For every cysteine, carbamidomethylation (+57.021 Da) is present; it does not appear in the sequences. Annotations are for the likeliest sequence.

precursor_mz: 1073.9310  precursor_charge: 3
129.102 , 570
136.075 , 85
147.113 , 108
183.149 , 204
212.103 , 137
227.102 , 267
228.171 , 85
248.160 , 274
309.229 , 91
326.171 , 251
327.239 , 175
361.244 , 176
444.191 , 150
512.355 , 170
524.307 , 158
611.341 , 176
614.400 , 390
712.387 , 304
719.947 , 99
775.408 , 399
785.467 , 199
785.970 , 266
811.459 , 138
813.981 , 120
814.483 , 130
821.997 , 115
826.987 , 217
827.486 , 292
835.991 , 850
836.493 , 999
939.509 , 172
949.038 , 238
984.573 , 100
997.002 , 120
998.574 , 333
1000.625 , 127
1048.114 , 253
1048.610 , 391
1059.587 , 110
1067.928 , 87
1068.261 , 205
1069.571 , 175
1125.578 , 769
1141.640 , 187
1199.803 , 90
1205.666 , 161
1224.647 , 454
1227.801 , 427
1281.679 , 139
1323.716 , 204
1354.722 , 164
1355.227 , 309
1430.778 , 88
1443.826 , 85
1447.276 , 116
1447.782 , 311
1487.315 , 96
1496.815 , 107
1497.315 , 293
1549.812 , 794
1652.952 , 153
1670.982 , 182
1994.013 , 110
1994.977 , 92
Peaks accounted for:
147.113  y1 +K
248.160  y2 +T
361.244  y3 +L
524.307  y4 +Y
611.341  y5 +S
712.387  y6 +T
811.459  y7 +V
939.509  y8 +Q
1125.578  y10 +GE
1224.647  y11 +V
1323.716  y12 +V
1549.812  y14 +PE
775.408  y14^2
997.002  y18^2
1354.722  y24^2
1447.276  y26^2 +GK
1496.815  y27^2 +V
228.171  b2 +KV
327.239  b3 +V
512.355  b5 +GK
1227.801  b11
614.400  b11^2
719.947  b13^2 +PN
785.467  b14^2 +M
1670.982  b15 +T
835.991  b15^2
949.038  b17^2 +PE
998.574  b18^2 +V
1048.114  b19^2 +V
129.102  y1-18
309.229  b3-18
826.987  b15-18^2
827.486  b15-17^2
1199.803  a11
1067.928  p-18^3
1068.261  p-17^3
212.103  internal PN
227.102  internal PE
326.171  internal PEV
444.191  internal PNMT
136.075  immonium Y
785.970  b14^2+i
836.493  b15^2+i
1048.610  b19^2+i
1355.227  y24^2+i
1447.782  y26^2+i
1497.315  y27^2+i
Top hit: KVVGKFSIRLVPNMTPEVVGEQVTSYLTK, probability 0.99
Elemental formula: C146H243N37O42S; Backbone bonds with an ion: 18 of 28; Source protein: Cytosolic non-specific dipeptidase (CNDP2, Q96KP4); Location: 335-363; Precursor neutral mass: 3218.771 Da

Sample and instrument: This sample is of Homo sapiens origin. The peptides come from proteins digested with trypsin. Dissociation method: HCD.